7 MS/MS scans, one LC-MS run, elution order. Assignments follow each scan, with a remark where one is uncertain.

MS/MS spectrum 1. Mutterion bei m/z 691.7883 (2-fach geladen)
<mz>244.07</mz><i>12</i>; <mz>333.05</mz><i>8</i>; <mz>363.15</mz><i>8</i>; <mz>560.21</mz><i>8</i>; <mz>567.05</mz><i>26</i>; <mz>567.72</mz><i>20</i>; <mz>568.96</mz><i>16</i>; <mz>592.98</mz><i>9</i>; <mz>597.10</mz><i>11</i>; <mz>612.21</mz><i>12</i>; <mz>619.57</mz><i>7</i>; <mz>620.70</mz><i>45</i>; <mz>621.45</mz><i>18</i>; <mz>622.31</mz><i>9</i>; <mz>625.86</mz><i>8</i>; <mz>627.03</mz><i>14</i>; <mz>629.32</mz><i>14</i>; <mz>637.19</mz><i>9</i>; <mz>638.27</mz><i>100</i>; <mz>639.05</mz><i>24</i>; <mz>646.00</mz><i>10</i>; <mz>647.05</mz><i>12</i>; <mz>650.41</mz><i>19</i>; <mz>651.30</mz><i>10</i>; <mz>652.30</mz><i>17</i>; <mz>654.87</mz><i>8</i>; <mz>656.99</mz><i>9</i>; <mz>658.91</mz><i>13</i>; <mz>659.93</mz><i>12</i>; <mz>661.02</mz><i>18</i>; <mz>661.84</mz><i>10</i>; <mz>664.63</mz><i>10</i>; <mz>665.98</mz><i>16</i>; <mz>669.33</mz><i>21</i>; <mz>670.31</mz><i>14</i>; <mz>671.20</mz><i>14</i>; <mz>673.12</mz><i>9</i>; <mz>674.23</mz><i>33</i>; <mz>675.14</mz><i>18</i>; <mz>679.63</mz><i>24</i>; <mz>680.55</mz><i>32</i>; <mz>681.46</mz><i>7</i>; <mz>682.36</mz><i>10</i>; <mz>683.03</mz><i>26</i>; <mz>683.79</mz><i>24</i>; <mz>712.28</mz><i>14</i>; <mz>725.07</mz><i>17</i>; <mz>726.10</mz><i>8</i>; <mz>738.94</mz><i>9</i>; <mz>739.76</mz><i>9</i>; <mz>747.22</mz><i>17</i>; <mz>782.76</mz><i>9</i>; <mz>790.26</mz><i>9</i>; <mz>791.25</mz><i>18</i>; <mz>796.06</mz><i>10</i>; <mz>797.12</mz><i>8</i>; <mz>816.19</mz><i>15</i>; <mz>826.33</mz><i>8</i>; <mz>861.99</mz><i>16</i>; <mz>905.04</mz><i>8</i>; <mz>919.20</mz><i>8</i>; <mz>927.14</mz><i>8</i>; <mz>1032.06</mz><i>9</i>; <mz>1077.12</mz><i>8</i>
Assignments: y3 = 363.15, y6 = 680.55, b2 = 244.07, b7 = 790.26, precursor-H2O++ = 683.03, y6 iso1 = 681.46
Call: RSESENSDDESK
Assignment confidence: less likely, 35%
Next best: none of these [more likely than not, 65%]
Precursor neutral mass: 1381.562 Da

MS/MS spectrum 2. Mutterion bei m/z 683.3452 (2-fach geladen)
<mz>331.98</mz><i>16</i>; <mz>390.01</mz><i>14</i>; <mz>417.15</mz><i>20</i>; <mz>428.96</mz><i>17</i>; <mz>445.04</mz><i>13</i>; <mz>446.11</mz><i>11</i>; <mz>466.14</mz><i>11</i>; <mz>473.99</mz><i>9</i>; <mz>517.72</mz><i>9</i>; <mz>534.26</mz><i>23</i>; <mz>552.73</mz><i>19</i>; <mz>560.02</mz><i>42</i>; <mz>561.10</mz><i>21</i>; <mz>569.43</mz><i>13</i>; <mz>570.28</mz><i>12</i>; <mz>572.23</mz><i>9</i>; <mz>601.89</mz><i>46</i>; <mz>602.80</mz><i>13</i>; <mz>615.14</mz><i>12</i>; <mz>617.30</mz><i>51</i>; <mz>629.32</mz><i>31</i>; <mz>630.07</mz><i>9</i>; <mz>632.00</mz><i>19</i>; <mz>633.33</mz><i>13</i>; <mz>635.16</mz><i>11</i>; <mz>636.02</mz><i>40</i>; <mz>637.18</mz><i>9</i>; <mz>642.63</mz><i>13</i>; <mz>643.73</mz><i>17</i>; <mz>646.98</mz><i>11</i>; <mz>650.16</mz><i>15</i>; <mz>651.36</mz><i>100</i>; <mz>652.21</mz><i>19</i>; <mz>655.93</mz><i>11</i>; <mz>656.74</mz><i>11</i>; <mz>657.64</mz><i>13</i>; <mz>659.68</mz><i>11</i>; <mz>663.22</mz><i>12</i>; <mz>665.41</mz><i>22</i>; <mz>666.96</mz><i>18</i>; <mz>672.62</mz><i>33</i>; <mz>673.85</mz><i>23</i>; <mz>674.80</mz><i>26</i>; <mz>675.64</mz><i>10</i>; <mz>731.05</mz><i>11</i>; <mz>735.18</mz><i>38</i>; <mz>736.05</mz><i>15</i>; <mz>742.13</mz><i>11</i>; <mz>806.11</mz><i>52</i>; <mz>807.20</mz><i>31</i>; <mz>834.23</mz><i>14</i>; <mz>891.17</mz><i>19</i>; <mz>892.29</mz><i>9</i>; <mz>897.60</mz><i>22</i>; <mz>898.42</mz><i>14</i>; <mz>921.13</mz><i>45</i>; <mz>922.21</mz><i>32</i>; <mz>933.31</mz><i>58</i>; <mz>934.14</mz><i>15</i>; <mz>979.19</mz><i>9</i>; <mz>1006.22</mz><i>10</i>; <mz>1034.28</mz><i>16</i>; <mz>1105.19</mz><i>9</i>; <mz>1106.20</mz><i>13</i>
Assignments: nothing assigned
Call: no confident match
Precursor neutral mass: 1364.676 Da

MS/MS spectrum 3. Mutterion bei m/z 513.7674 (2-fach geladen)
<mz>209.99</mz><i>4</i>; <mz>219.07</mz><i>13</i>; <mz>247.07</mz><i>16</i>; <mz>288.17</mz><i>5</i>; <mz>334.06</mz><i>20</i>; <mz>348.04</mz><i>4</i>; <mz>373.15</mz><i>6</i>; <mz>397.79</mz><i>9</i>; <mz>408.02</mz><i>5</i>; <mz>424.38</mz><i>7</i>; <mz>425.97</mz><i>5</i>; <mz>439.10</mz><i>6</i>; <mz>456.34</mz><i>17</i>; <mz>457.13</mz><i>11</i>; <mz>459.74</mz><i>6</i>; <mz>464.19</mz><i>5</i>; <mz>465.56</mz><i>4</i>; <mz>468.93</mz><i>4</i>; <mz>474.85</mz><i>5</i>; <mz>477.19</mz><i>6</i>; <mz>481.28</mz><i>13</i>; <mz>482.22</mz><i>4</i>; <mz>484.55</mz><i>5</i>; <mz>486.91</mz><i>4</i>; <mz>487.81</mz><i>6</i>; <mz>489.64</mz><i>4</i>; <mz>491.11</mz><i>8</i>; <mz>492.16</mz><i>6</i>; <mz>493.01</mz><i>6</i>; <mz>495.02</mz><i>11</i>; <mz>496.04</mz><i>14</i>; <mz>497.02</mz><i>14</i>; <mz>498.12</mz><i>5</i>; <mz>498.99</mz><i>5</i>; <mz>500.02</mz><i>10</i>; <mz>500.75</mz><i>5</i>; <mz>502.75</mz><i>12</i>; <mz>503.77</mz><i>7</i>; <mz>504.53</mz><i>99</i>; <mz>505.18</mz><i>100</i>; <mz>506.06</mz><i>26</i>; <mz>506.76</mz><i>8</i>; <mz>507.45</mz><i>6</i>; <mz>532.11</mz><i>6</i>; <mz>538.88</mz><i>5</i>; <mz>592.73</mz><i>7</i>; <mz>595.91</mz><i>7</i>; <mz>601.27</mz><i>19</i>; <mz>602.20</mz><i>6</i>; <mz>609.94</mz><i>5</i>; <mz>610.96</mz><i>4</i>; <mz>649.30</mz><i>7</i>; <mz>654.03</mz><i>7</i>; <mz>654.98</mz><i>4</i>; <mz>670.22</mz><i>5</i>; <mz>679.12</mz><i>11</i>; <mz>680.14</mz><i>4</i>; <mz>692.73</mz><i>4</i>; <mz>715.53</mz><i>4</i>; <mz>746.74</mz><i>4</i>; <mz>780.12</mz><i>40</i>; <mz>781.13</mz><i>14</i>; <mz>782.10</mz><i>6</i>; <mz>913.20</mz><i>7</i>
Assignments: y2 = 288.17, y4 = 532.11, y5 = 679.12, y6 = 780.12, b2 = 247.07, b3 = 348.04, b4 = 495.02, b4-H2O = 477.19, a2 = 219.07, precursor-H2O++ = 504.53, y5 iso1 = 680.14, y6 iso1 = 781.13
Call: VFTFDELR
Assignment confidence: more likely than not, 80%
Next best: none of these [less likely, 20%]
Precursor neutral mass: 1025.520 Da

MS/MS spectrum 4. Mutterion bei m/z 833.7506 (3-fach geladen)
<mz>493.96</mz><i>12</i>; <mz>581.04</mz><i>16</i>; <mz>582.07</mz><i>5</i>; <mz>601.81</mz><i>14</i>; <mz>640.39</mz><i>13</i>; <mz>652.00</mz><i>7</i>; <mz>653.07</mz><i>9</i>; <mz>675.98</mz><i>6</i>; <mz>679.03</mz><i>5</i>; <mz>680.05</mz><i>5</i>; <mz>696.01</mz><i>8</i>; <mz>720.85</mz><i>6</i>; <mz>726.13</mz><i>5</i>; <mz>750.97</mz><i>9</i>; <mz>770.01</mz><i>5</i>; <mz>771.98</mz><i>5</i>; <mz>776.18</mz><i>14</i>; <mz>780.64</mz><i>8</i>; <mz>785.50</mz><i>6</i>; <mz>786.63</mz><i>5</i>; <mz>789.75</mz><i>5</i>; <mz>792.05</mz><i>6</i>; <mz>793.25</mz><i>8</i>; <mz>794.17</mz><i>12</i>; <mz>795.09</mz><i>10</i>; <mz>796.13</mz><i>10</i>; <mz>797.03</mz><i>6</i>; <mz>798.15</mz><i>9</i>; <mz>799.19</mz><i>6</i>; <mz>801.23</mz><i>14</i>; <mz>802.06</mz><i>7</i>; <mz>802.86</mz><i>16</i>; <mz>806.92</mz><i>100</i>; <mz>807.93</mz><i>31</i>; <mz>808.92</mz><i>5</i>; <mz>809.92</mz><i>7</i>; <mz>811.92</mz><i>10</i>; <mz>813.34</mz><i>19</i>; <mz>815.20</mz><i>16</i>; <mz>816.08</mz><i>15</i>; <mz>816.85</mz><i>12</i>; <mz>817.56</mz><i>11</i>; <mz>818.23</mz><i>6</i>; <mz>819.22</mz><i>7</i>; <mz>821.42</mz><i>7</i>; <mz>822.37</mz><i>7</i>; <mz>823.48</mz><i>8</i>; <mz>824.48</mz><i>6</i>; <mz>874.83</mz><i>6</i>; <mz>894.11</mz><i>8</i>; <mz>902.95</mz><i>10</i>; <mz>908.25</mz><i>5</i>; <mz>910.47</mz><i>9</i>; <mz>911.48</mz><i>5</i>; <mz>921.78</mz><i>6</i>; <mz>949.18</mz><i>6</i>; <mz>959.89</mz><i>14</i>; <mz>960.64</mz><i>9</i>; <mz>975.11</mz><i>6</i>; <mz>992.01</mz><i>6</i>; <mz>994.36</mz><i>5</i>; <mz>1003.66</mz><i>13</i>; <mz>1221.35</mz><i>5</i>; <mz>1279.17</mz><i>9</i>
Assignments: y4 = 493.96, y5 = 581.04, y6 = 680.05, y7 = 750.97, y12 = 1279.17, y12++ = 640.39, y14++ = 726.13, b6 = 696.01, b7 = 793.25, b9 = 949.18, b17++ = 874.83, b18++ = 910.47, b19++ = 959.89, b20++ = 1003.66, b6-NH3 = 679.03, b12-H2O++ = 601.81, b7-NH3 or y15++ = 776.18, y5 iso1 = 582.07
Call: QVYYAAPGVVTAPFQGVAVSGDM(ox)R
Assignment confidence: highly likely, 90%
Mods: oxidation on M23
Monoisotopic mass: 2498.2264 Da
Mass error: +1.4 ppm
Bond coverage: 9 of 23
Precursor neutral mass: 2498.230 Da

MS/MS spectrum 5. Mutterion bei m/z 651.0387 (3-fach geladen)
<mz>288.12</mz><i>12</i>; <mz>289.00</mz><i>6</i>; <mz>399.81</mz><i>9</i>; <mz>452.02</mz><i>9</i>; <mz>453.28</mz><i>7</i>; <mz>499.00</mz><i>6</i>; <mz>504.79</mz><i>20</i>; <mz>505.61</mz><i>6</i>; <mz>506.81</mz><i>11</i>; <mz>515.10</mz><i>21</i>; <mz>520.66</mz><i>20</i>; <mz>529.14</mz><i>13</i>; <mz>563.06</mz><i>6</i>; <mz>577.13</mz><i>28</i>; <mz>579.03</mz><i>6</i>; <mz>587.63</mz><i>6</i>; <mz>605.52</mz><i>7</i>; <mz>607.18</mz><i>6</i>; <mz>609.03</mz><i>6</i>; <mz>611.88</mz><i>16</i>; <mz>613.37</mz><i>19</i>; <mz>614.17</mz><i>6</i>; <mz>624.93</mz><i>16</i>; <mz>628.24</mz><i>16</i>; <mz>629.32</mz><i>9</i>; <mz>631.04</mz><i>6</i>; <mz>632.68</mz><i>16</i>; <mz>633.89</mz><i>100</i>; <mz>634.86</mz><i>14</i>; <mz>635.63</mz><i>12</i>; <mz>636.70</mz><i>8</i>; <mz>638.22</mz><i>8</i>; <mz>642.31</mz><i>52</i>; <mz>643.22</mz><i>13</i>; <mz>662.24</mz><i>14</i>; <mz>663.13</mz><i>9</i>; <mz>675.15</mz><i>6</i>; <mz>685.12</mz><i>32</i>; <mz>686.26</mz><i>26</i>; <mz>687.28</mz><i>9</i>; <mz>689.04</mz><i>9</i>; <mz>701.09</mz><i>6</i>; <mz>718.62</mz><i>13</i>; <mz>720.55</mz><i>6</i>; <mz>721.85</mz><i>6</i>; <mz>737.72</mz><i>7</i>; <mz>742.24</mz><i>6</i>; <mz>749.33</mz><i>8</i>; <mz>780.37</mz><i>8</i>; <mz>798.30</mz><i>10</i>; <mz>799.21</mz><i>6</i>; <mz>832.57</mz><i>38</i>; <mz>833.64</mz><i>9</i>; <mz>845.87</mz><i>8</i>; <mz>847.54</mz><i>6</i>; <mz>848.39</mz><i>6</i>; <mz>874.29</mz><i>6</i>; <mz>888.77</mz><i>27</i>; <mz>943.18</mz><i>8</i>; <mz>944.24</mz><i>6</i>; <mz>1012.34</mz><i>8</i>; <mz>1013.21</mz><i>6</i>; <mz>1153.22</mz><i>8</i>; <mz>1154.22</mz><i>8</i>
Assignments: nothing assigned
Call: unidentified
Precursor neutral mass: 1950.094 Da

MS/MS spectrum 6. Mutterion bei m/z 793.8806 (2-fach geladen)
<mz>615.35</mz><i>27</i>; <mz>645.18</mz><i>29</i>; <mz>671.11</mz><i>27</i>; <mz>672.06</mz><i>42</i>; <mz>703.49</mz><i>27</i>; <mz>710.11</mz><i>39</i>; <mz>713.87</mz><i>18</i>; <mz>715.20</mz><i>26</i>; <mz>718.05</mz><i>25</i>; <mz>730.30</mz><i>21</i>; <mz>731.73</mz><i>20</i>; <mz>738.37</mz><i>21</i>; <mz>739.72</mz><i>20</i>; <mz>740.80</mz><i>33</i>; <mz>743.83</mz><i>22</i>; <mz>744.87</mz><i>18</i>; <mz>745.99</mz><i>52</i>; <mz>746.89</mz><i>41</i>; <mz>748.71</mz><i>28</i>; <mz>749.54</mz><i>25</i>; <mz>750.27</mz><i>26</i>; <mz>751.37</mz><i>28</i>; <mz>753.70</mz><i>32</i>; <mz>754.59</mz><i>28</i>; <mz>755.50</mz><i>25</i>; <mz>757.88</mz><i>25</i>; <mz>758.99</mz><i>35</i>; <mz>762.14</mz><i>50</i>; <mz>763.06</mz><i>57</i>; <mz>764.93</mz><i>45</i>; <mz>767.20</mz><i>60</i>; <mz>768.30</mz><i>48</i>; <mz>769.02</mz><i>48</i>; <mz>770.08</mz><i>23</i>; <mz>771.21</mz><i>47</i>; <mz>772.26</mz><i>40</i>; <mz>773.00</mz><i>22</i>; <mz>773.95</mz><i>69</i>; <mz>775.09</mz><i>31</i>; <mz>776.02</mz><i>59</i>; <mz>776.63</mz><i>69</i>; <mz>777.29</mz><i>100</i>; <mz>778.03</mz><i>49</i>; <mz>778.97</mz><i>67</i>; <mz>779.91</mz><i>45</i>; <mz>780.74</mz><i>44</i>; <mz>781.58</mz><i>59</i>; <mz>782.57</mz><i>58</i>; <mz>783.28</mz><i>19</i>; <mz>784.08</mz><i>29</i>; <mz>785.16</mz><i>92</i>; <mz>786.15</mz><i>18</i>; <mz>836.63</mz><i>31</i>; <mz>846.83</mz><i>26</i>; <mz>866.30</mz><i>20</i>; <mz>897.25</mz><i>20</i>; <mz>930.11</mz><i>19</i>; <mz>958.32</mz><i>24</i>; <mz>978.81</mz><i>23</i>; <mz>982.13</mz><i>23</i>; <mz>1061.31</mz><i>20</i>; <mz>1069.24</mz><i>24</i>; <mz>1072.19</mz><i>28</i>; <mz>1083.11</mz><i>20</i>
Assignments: y6 = 750.27, y7 = 897.25, y11++ = 672.06, precursor-H2O++ = 785.16
Call: DELFGQFFDALER
Assignment confidence: less likely, 30%
Next best: none of these [more likely than not, 70%]
Precursor neutral mass: 1585.747 Da

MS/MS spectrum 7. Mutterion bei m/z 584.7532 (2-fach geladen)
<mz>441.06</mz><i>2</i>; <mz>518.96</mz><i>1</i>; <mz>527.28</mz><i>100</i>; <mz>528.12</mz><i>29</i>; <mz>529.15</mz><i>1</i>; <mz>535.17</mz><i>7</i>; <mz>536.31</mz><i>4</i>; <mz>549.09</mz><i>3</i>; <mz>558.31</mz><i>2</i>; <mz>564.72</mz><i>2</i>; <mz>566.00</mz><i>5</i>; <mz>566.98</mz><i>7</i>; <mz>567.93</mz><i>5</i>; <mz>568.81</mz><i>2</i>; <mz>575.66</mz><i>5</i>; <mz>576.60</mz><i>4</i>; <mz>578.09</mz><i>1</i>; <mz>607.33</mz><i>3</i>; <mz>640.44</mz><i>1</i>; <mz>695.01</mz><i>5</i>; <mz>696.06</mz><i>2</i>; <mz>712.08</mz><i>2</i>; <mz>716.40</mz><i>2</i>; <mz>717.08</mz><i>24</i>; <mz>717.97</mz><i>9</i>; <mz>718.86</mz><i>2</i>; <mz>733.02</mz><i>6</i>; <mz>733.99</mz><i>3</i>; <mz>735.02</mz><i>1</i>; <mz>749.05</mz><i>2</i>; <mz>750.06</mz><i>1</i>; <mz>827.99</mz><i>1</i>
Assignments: nothing assigned
Call: unassigned
Precursor neutral mass: 1167.492 Da

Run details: Proteins were subjected to digestion with trypsin. Fragmentation was carried out by CID. MS2 resolution: low (0.5 m/z tolerance).